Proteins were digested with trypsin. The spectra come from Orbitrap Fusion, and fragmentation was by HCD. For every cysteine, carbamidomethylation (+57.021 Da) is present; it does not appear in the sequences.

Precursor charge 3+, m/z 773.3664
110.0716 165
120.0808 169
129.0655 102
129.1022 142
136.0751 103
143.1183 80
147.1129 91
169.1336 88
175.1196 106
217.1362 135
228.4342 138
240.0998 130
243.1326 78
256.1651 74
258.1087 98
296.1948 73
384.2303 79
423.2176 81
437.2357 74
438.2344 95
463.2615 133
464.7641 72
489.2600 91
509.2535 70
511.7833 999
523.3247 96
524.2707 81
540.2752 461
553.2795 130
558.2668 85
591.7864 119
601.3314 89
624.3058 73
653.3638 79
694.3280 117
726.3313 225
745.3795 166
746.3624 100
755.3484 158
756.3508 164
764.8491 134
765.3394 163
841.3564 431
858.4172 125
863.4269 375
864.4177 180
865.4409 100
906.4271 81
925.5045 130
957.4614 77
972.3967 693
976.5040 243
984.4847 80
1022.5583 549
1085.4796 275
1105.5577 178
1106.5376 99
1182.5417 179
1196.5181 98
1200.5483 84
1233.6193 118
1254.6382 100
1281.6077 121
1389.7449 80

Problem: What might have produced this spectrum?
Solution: TTTHVPPELEQIMDSDTFEK
Probability correct: 0.99

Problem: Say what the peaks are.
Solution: imm. H = 110.07; imm. F = 120.08; y1-H2O = 129.10; y1 = 147.11; y3 = 423.22; internal-PPEL = 437.24; y4 = 524.27; b5 = 540.28; b10(2+) = 553.28; y6 = 726.33; y7 = 841.36; b8 = 863.43; y8 = 972.40; b9 = 976.50; y9 = 1085.48; b10 = 1105.56; y10-NH3 = 1196.52; b11 = 1233.62

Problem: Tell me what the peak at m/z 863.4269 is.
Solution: At m/z 863.4269 the ion is b8, which denotes the first 8 residues (TTTHVPPE), charge 1+.

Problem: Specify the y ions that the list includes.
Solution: y1, y3, y4, y6, y7, y8 and y9.